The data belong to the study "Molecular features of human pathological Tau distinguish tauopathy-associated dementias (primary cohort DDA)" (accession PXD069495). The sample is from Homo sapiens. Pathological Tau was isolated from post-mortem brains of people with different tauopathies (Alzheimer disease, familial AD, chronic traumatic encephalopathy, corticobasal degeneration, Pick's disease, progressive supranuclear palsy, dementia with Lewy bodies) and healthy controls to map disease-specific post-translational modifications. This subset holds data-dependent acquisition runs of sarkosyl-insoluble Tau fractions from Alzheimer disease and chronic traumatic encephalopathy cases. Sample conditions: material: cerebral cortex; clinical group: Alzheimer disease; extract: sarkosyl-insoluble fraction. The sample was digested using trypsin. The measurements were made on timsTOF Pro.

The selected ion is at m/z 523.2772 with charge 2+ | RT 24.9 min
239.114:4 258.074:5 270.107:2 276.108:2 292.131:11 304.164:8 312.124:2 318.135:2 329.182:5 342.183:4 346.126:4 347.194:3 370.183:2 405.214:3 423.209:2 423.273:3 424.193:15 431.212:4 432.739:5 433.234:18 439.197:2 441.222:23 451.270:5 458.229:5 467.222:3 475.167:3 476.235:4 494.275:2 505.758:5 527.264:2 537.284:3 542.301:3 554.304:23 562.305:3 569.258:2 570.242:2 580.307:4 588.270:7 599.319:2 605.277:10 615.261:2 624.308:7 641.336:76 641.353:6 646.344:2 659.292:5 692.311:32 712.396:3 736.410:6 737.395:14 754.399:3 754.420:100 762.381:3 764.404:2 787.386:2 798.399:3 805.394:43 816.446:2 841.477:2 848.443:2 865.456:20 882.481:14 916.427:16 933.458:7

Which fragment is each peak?
mz,ion
304.164,y2
441.222,y3
554.304,y4
641.336,y5
754.420,y6
882.481,y7
292.131,b2
405.214,b3
423.209,y3-H2O
424.193,y3-NH3
537.284,y4-NH3
624.308,y5-NH3
736.410,y6-H2O
737.395,y6-NH3
865.456,y7-NH3
432.739,y7-H2O²⁺
433.234,y7-NH3²⁺
329.182,internal QLS
451.270,internal LSIH
467.222,internal SIHE

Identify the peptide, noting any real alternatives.
YQLSIHER - 0.99
Likely co-fragmented peptide: LQLSEEEAK (2+, m/z 523.78): y3 347.194, y4 476.235, y5 605.277, y6 692.311, y7 805.394, y8 933.458